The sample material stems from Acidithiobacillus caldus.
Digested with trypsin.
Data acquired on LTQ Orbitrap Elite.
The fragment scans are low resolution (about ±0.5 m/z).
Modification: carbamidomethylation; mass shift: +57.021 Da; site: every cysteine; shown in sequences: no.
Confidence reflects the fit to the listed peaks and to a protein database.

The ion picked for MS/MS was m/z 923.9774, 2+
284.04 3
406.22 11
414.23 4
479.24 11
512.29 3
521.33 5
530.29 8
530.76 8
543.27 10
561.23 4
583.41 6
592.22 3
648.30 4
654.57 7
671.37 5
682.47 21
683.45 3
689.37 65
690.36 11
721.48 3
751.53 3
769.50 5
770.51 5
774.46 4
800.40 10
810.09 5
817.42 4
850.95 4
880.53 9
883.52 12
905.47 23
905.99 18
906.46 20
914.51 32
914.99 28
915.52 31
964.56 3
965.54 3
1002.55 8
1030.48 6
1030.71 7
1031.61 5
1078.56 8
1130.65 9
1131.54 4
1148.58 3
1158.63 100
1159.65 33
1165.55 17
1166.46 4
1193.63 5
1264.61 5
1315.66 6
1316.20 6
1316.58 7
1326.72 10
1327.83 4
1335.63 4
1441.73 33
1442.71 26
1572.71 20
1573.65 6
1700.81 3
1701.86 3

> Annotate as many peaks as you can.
[(406.22, "y3"), (521.33, "y4"), (592.22, "y5"), (689.37, "y6"), (817.42, "y7"), (964.56, "y8"), (1078.56, "y9"), (1165.55, "y10"), (1264.61, "y11"), (1335.63, "y12"), (512.29, "b4"), (583.41, "b5"), (682.47, "b6"), (769.50, "b7"), (883.52, "b8"), (1030.71, "b9"), (1158.63, "b10"), (1326.72, "b12"), (1441.73, "b13"), (1572.71, "b14"), (1700.81, "b15"), (850.95, "b15++"), (671.37, "y6-H2O"), (800.40, "y7-NH3"), (530.76, "y9-H2O++"), (1148.58, "y10-NH3"), (751.53, "b7-H2O"), (654.57, "a6"), (1002.55, "a9"), (1130.65, "a10"), (914.51, "p-H2O++"), (683.45, "b6 M+1"), (690.36, "y6 M+1"), (1031.61, "b9 M+1"), (1159.65, "b10 M+1"), (1166.46, "y10 M+1"), (1327.83, "b12 M+1"), (1442.71, "b13 M+1"), (1573.65, "b14 M+1"), (1701.86, "b15 M+1")]

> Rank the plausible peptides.
IREIAVSNFQPADMQK
How sure: 0.99
Other candidates: none found

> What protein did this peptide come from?
General stress protein (BAE27_04910, A0A1E7YVP4), residues 148 to 163.

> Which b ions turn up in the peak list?
b4, b5, b6, b7, b8, b9, b10, b12, b13, b14 and b15.

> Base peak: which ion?
What appears at m/z 1158.63 is b10, namely the first 10 residues (IREIAVSNFQ), charge 1+.

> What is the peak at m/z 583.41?
Ion: b5. m/z: 583.41. Corresponds to the first 5 residues (IREIA), charge 1+.